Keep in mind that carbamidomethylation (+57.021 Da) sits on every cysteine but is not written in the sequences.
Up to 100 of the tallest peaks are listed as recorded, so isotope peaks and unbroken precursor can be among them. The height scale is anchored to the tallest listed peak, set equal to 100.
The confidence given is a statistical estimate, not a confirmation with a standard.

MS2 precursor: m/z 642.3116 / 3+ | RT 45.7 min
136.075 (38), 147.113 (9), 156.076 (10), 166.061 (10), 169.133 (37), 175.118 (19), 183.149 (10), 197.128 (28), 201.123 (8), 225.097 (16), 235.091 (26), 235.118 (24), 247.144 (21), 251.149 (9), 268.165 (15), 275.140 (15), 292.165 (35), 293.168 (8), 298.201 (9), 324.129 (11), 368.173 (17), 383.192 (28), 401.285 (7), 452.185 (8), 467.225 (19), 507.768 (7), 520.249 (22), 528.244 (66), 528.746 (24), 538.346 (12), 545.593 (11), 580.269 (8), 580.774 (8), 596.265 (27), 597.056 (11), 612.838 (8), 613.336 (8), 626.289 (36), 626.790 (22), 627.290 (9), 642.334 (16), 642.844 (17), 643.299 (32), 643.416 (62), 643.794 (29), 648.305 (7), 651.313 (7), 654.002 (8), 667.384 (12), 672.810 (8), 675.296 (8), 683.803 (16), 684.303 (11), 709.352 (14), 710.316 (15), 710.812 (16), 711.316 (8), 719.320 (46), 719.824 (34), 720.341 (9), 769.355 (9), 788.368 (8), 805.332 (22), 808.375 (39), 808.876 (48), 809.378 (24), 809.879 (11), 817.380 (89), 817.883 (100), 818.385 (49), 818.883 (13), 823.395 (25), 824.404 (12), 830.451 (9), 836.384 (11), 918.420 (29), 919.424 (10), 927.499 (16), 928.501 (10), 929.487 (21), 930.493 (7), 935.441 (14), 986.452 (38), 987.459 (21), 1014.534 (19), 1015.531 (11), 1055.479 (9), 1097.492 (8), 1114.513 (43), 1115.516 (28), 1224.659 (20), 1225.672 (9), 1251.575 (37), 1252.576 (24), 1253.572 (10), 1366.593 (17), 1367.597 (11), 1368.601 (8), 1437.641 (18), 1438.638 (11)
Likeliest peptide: YKPVAN(deam)HQYNIEYER, firm
Mods: deamidation on N6; Calculated mass: 1923.9115 Da; Precursor error: +0.7 ppm; Intensity explained: 62%
Assignments:
175.118: y1
467.225: y3
596.265: y4
709.352: y5
823.395: y6
986.452: y7
1114.513: y8
1251.575: y9
626.289: y9++
1366.593: y10
683.803: y10++
1437.641: y11
719.320: y11++
817.380: y13++
292.165: b2
1097.492: y8-NH3
675.296: y10-NH3++
710.316: y11-H2O++
710.812: y11-NH3++
808.375: y13-H2O++
275.140: b2-NH3
169.133: int(PV-CO)
197.128: int(PV)
268.165: int(PVA)
324.129: int(AN(deam)H)
383.192: int(PVAN(deam))
452.185: int(AN(deam)HQ)
520.249: int(PVAN(deam)H)
648.305: int(PVAN(deam)HQ)
136.075: imm(Y)
293.168: b2 iso1
626.790: y9++ iso1
627.290: y9++ iso2
684.303: y10++ iso1
711.316: y11-NH3++ iso1
719.824: y11++ iso1
808.876: y13-H2O++ iso1
809.378: y13-H2O++ iso2
809.879: y13-H2O++ iso3
817.883: y13++ iso1
818.385: y13++ iso2
818.883: y13++ iso3
824.404: y6 iso1
987.459: y7 iso1
1115.516: y8 iso1
1252.576: y9 iso1
1253.572: y9 iso2
1367.597: y10 iso1
1368.601: y10 iso2
1438.638: y11 iso1
Probably co-isolated: MVHIDEEMGPK, 2+, precursor 643.30. Ions: y1 147.113, b3 368.173, y7 805.332, y8 918.420, y9 1055.479

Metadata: The sample was prepared from Homo sapiens. Experimental condition: strain: K562; treatment: none (nuclear proteome); extract: nuclear extract, FASP digest; method: label-free, SAX fractionation; fraction: SAX pH 6. Fragmentation used: HCD.